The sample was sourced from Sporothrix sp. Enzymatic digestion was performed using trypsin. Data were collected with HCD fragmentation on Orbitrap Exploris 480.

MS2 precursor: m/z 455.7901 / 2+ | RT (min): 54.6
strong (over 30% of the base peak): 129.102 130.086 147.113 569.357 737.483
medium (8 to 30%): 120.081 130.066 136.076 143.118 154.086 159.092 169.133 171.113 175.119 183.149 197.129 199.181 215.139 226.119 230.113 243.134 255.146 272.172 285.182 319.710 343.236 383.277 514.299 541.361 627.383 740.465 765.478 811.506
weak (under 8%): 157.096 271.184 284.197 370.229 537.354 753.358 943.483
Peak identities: 143.118 (a(2)), 171.113 (b(2)), 175.119 (y(1)), 255.146 (y(2)-NH3), 272.172 (y(2)), 284.197 (b(3)), 514.299 (y(4)), 627.383 (y(5)), 740.465 (y(6)), 811.506 (y(7))
Best hit: VALIIEPR
Estimated probability: 0.99
Theoretical neutral mass: 909.5648 Da; Precursor error: +1.0 ppm; Matched intensity: 21%; Bonds covered: 6 of 7; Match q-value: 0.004; Precursor neutral mass: 909.566 Da; Residues the ladder does not order: I5-E6